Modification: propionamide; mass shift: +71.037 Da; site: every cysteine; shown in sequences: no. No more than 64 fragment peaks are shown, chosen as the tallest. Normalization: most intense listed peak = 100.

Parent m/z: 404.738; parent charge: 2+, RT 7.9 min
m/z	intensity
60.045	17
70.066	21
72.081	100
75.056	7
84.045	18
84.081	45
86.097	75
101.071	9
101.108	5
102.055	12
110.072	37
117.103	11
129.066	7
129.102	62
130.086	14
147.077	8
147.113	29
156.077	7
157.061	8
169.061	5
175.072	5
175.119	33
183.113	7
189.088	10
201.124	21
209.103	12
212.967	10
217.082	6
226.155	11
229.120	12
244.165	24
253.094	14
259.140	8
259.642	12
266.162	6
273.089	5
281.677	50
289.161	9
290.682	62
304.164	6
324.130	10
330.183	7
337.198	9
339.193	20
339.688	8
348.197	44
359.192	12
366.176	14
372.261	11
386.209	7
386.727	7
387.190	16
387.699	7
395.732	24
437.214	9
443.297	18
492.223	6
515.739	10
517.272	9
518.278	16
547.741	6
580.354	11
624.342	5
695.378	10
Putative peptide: IDHAKPK, confident
Modifications: none
Formula: C36H61N11O10
Monoisotopic mass: 807.4603 Da
Backbone bonds with an ion: 6 of 6
From protein: Acyl-CoA synthetase short-chain family member 3, mitochondrial (ACSS3, A7MB45)
Protein positions: 210-216
Observed mass: 807.461 Da
Order taken from the database: none
Fragment ions: 147.113 (y1), 244.165 (y2), 372.261 (y3), 443.297 (y4), 580.354 (y5), 290.682 (y5 2+), 695.378 (y6), 348.197 (y6 2+), 229.120 (b2), 366.176 (b3), 437.214 (b4), 129.102 (y1-H2O), 130.086 (y1-NH3), 226.155 (y2-H2O), 339.193 (y6-H2O 2+), 201.124 (a2), 395.732 (precursor-H2O 2+), 209.103 (int(HA)), 253.094 (int(DH)), 324.130 (int(DHA)), 337.198 (int(HAK)), 70.066 (imm(P)), 84.081 (imm(K-NH3)), 86.097 (imm(L/I)), 101.108 (imm(K)), 110.072 (imm(H))

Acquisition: In terms of species, the sample is from Bos taurus. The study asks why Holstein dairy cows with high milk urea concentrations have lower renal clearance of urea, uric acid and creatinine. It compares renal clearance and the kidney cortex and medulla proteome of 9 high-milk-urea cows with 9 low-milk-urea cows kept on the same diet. The digest was prepared with trypsin. For these measurements the instrument was Q Exactive HF.